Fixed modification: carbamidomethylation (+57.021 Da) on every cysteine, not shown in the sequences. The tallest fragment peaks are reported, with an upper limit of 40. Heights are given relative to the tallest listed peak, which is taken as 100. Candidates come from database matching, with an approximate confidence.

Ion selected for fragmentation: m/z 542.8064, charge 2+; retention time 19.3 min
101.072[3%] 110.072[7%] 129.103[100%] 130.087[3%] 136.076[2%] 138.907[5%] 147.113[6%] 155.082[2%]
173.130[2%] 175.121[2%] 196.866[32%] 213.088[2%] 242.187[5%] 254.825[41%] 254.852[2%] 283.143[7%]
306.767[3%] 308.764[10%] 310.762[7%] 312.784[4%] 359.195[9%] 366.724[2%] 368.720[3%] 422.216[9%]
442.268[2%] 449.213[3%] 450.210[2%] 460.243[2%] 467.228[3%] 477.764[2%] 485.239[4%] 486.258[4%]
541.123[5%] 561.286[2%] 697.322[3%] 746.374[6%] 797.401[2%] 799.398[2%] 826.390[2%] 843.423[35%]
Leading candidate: IKPGQTTPDK, probability 0.99
PTMs: none | Theoretical neutral mass: 1083.5924 Da | Mass error: +5.4 ppm | Explained intensity: 57% | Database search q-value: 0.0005 | Protein match: Uncharacterized protein (CAALFM_C200400CA, A0A1D8PG37) | Position in protein: 149-158 | Protein's organism: Candida albicans | Residues the ladder does not order: G4-Q5, P8-D9
Ions assigned: y(1) = 147.113, y(3) = 359.195, y(4) = 460.243, y(5) = 561.286, y(7) = 746.374, y(8) = 843.423, y(8)(2+) = 422.216, y(9)(2+) = 486.258, b(2) = 242.187, y(1)-H2O = 129.103, y(1)-NH3 = 130.087, y(8)-NH3 = 826.390, int(PGQ) = 283.143, int(PGQTT) = 485.239, imm(Q) = 101.072

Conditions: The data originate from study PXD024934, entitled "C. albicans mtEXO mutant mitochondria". The sample was taken from Candida albicans. Sample conditions: material: isolated mitochondria; extract: FASP trypsin digest. Digest: trypsin. These are HCD spectra acquired on LTQ Orbitrap Elite.